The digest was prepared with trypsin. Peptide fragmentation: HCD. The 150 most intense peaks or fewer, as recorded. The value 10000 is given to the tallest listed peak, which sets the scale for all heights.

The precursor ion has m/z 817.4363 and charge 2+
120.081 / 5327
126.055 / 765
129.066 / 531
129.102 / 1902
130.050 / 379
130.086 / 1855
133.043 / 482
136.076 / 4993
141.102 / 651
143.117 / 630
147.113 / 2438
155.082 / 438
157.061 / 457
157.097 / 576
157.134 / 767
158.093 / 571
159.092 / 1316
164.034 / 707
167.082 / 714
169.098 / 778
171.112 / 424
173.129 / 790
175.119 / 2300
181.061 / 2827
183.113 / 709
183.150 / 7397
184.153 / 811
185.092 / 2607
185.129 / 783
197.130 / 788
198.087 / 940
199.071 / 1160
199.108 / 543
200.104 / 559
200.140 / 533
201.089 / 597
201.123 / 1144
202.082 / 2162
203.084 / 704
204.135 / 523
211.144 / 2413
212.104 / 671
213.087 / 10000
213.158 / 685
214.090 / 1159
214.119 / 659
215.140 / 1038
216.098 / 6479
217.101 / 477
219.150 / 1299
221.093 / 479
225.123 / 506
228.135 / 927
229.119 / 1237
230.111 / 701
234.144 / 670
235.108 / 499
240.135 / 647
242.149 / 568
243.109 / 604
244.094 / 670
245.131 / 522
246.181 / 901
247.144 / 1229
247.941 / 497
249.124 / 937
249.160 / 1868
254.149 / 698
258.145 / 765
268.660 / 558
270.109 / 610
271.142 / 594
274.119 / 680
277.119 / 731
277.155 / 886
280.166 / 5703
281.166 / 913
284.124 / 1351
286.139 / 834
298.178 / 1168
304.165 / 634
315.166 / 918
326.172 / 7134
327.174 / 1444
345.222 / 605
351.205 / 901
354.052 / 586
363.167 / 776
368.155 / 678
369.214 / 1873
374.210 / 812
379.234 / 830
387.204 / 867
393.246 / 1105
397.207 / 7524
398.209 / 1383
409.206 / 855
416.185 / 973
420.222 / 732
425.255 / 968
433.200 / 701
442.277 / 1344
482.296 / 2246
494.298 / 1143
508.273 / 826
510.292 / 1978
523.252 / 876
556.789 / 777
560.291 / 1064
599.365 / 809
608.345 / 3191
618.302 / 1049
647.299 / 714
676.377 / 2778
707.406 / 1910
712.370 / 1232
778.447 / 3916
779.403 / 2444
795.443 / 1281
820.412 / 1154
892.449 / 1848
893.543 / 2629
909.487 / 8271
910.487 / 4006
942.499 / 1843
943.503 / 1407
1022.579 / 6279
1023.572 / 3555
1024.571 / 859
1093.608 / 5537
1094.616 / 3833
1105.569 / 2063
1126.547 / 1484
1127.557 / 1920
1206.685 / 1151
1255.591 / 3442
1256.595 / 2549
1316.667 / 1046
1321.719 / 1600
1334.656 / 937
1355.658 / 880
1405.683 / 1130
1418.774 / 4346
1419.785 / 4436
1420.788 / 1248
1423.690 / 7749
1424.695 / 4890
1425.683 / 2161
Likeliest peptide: SQPDLAIMAVNTFVK - 99%
Mods: none; Precursor mass error: +2.2 ppm; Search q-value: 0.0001; Precursor neutral mass: 1632.858 Da; Order not shown by the fragments: S1-Q2
Ion assignments:
- y(1), 147.11
- y(2), 246.18
- y(3), 393.25
- y(4), 494.30
- y(5), 608.35
- y(6), 707.41
- y(7), 778.45
- y(8), 909.49
- y(9), 1022.58
- y(10), 1093.61
- y(11), 1206.69
- y(12), 1321.72
- y(13), 1418.77
- b(2), 216.10
- y(1)-H2O, 129.10
- y(1)-NH3, 130.09
- b(2)-H2O, 198.09
- b(2)-NH3, 199.07
- b(5)-H2O, 523.25
- int. VNT, 315.17
- int. PDL, 326.17
- int. NTF, 363.17
- int. AIMA, 387.20
- int. PDLA, 397.21
- int. PDLAI, 510.29
- imm(F), 120.08
- b(2) M+1, 217.10
- int. PDL M+1, 327.17
- int. PDLA M+1, 398.21
- y(8) M+1, 910.49
- y(10) M+1, 1094.62
- y(13) M+1, 1419.79
- y(13) M+2, 1420.79